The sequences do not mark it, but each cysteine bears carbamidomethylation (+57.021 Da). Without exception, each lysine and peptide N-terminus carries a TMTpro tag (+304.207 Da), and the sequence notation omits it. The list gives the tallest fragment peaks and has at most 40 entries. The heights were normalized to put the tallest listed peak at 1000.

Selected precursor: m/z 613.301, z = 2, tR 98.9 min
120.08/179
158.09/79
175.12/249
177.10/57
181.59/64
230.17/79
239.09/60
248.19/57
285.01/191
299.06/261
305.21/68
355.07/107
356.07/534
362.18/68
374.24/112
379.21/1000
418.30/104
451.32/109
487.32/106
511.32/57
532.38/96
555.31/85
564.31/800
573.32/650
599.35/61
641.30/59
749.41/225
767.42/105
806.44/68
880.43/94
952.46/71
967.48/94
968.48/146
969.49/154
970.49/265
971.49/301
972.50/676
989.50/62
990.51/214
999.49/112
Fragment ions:
| m/z | ion |
|---|---|
| 379.21 | y3+ |
| 564.31 | parent-H3PO4++ |
| 175.12 | y1+ |
| 749.41 | b4-H3PO4+ |
| 120.08 | imm(F) |
| 487.32 | b2-H3PO4+ |
| 158.09 | y1-NH3+ |
| 806.44 | b5-H3PO4+ |
| 305.21 | cleaved tag |
| 362.18 | y3-NH3+ |
| 641.30 | y5+ |
Top hit: S(+79.97)IFDGFR, probability 98%
Mods: phosphorylation on S1; Molecular formula: C47[13C]7H82N11[15N]2O17P; Theoretical neutral mass: 1224.5865 Da; Matched intensity: 37%; Bond coverage: 3 of 6; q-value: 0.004; Protein: UBX domain-containing protein 7 (Ubxn7, G5E8R8); Organism: Mus musculus; Stretches of unproven order: S1-I2, F3-D4, G5-F6

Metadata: Origin (species): Mus musculus. Recorded for this sample: material: chondrocytes; extract: phosphopeptide enriched (Fe-NTA); fraction: 12. Enzyme used for proteolysis: trypsin. The instrument was Orbitrap Fusion Lumos.